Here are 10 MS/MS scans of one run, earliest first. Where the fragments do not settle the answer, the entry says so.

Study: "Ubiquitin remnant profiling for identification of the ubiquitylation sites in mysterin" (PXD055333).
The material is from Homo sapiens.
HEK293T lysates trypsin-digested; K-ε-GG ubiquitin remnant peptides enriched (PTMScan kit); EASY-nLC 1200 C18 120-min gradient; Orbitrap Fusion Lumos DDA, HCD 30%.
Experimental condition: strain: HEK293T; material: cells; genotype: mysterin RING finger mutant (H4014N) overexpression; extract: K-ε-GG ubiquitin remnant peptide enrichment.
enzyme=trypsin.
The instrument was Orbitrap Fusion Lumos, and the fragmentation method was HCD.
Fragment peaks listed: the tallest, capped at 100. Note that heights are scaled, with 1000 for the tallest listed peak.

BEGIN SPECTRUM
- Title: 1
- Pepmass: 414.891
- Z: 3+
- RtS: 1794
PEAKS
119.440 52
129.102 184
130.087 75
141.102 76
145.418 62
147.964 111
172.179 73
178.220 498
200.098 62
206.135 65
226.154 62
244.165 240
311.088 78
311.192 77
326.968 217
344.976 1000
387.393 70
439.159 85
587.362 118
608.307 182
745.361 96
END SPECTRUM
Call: LK[GG]AAHSYNPK, 0.90
Molecular formula: C55H87N17O16 | Calculated monoisotopic mass: 1241.6517 Da | Intensity explained: 24% | Bond coverage: 3 of 9 | Organism: Homo sapiens
Peaks accounted for: y2 (244.17), y1-18 (129.10), y5 (608.31), y6 (745.36), y1-17 (130.09), y2-18 (226.15)

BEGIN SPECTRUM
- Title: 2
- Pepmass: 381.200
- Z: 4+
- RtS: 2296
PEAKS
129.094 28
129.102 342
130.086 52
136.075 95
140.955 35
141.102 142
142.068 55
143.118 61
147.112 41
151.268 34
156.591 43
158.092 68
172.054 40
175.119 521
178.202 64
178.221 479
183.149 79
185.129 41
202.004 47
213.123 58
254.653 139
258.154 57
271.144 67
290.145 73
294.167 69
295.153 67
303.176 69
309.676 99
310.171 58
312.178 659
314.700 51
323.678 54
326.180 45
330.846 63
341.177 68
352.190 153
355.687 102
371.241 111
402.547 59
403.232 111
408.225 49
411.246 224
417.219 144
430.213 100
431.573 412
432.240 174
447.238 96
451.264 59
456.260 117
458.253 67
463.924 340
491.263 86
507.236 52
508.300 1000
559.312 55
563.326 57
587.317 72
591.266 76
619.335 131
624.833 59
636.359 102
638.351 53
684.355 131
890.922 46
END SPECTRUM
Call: no reliable match

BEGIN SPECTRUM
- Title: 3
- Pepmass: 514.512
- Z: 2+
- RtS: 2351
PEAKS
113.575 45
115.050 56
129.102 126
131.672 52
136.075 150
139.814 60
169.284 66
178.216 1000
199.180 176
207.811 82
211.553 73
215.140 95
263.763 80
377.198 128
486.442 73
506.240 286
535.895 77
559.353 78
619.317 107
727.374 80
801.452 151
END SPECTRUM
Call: no peptide assigned

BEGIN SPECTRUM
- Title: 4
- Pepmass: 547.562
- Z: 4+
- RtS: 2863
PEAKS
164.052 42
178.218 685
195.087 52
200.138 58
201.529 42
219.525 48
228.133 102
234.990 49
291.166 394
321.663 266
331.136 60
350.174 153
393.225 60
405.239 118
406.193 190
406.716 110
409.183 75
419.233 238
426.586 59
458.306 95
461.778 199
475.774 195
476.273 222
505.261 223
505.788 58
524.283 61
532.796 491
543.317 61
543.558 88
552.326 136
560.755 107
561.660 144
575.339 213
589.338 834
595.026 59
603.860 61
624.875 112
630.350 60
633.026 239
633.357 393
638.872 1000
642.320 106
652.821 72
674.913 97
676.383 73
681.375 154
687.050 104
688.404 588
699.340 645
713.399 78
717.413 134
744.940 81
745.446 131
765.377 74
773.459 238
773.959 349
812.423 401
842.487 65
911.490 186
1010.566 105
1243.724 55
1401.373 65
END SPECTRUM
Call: unknown

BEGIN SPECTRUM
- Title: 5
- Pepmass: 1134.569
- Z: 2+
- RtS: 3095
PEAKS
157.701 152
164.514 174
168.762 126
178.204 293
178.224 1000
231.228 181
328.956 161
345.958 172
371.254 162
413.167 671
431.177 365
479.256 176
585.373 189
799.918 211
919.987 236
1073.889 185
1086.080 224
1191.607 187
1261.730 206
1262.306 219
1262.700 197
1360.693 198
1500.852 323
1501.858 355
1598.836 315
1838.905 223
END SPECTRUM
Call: unknown

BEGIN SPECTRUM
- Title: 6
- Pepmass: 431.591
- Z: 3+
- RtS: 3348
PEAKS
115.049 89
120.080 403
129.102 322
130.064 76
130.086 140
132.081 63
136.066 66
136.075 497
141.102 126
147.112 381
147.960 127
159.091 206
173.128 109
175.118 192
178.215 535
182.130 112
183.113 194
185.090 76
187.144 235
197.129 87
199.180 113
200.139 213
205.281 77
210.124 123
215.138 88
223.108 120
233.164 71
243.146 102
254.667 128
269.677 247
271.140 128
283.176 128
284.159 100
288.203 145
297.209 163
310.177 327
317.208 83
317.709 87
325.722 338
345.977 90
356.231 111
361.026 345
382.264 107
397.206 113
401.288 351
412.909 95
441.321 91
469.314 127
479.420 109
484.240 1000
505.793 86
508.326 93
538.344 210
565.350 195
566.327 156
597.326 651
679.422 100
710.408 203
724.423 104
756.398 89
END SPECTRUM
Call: QVLK[GG]IISSYK, 0.98
Molecular formula: C59H101N15O17 | Calculated monoisotopic mass: 1291.7500 Da | Intensity explained: 42% | Bond coverage: 6 of 9 | Organism: Homo sapiens
Peaks accounted for: y4 (484.24), y5 (597.33), imm Y (136.08), y1 (147.11), y2 (310.18), y1-18 (129.10), a2 (200.14), y6 (710.41), b4-18 (565.35), b4-17 (566.33), y1-17 (130.09), b4-18(2+) (283.18), int LK[GG]I (469.31), b2-18 (210.12), y3 (397.21), b5-17 (679.42)

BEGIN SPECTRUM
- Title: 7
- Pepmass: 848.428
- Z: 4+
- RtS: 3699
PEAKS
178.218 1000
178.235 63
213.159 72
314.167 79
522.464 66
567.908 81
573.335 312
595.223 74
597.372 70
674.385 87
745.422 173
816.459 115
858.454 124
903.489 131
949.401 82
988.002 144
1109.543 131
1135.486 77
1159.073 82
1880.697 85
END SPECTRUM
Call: none found

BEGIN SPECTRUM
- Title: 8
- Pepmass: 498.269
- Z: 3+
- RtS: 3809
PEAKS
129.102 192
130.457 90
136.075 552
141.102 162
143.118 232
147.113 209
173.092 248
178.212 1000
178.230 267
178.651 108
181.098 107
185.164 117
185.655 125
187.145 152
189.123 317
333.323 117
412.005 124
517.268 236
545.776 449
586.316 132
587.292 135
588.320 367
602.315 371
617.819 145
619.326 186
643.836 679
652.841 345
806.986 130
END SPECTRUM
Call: unidentified

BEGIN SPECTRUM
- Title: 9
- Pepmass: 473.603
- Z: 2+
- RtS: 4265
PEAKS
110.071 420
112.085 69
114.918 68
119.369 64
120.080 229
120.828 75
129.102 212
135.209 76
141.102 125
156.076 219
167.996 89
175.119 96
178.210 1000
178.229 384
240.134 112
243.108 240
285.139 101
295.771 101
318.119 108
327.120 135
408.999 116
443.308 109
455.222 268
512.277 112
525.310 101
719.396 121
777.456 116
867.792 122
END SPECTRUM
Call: no confident match

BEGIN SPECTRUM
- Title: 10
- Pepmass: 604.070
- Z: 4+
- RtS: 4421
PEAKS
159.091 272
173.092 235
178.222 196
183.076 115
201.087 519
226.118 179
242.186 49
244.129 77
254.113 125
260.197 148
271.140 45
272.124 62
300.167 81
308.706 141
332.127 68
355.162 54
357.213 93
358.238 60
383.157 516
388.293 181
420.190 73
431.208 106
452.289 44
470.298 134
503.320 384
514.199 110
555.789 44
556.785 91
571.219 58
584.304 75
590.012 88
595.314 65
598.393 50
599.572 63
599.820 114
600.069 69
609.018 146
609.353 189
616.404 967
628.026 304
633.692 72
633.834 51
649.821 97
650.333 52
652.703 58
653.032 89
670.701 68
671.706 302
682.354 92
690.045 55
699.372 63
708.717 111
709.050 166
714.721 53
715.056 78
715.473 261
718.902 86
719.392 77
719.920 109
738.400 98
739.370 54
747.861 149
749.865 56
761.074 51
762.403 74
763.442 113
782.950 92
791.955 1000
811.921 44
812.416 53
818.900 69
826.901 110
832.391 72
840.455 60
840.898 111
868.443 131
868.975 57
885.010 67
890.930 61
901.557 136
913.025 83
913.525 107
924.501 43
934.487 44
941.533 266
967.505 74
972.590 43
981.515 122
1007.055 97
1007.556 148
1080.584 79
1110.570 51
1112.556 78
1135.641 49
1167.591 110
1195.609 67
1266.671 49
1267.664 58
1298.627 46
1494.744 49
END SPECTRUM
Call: no reliable match